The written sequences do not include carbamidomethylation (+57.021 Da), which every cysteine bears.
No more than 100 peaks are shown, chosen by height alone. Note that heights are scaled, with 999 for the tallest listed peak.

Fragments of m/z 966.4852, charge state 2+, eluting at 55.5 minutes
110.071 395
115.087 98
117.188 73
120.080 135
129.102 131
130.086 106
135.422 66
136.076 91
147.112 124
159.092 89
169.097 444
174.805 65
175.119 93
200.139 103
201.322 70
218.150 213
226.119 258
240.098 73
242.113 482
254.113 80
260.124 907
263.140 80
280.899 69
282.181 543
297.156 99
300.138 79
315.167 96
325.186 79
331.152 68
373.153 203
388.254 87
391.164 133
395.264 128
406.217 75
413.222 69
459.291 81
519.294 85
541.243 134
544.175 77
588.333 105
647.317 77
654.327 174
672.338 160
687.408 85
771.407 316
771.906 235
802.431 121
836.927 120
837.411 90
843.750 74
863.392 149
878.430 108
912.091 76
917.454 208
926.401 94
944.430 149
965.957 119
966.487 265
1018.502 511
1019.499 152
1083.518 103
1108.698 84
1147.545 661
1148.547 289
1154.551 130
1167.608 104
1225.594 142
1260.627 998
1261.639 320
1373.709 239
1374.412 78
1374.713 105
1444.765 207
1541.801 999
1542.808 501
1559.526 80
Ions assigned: 129.102 = y1-H2O, 130.086 = y1-NH3, 147.112 = y1, 169.097 = int(PA), 200.139 = y2-H2O, 218.150 = y2, 242.113 = b3-H2O, 260.124 = b3, 282.181 = int(PAI), 300.138 = int(MPA), 373.153 = b4-H2O, 388.254 = y4, 391.164 = b4, 395.264 = int(PAIL), 413.222 = int(MPAI), 459.291 = y5, 541.243 = b6-H2O, 588.333 = y6, 654.327 = b7-H2O, 672.338 = b7, 687.408 = y7, 771.407 = y15++, 771.906 = y15++ 13C, 802.431 = y8, 836.927 = y16++, 917.454 = y9, 966.487 = precursor++, 1018.502 = y10, 1019.499 = y10 13C, 1147.545 = y11, 1148.547 = y11 13C, 1260.627 = y12, 1261.639 = y12 13C, 1373.709 = y13, 1374.713 = y13 13C, 1444.765 = y14, 1541.801 = y15, 1542.808 = y15 13C
Best candidate: TGTMPAILETDDVEAAVAK (high)
Theoretical neutral mass: 1930.9558 Da
Precursor error: +0.0 ppm
Intensity explained: 73%
Bond coverage: 15 of 18
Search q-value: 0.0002
Neutral mass: 1930.956 Da
Order not fixed by the main ion series: T1-T3, A16-V17

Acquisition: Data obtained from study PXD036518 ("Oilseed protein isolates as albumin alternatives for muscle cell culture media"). Experimental condition: organism: Brassica napus; material: rapeseed protein isolate; extract: alkaline extraction, acid precipitation, soluble at pH 7.2, ultrafiltration 3 kDa. Protein cleavage by trypsin. Fragmentation by HCD; spectra measured on Orbitrap Exploris 480.